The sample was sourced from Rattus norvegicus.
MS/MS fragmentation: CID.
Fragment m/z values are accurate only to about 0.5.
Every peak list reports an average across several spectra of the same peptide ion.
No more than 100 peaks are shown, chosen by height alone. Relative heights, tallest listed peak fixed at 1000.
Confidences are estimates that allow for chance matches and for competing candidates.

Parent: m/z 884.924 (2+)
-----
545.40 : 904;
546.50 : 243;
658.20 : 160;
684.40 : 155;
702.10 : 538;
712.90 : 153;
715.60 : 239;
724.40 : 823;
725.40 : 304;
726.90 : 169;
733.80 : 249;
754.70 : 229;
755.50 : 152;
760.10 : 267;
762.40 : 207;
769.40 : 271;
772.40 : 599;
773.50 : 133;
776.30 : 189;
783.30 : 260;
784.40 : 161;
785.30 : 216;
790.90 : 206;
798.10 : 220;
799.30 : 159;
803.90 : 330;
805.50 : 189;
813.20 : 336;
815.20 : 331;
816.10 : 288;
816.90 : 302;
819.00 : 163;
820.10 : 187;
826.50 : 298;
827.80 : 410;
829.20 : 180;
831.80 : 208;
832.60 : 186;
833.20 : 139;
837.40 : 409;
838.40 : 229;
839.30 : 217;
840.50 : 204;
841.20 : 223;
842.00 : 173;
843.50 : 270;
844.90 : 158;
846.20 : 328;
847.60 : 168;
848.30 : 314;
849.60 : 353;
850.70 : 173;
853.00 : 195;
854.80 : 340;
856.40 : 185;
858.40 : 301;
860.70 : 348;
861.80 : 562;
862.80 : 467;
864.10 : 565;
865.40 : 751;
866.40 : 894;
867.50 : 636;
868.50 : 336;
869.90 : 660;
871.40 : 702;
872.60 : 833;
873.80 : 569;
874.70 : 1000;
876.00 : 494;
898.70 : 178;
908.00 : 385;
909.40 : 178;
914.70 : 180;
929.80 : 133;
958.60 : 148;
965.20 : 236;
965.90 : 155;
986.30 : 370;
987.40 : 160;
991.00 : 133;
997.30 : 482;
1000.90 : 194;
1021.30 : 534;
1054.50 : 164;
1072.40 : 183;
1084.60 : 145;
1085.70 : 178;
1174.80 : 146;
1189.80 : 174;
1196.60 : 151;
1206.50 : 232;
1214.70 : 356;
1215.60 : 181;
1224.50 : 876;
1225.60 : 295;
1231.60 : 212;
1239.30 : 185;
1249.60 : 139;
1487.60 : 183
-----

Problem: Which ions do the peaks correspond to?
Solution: 545.40 -> y4; 658.20 -> y5; 772.40 -> y7; 871.40 -> y8; 986.30 -> y9; 1085.70 -> y10; 1214.70 -> y11; 1487.60 -> y13; 856.40 -> y15++; 684.40 -> b6; 783.30 -> b7; 997.30 -> b9; 1054.50 -> b10; 1224.50 -> b12; 1206.50 -> b12-H2O; 876.00 -> prec-H2O++; 546.50 -> y4 isotope; 773.50 -> y7 isotope; 784.40 -> b7 isotope; 987.40 -> y9 isotope; 1215.60 -> y11 isotope; 1225.60 -> b12 isotope

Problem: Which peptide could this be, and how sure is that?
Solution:
  GSHSWEVDVGGLPSWR: very strong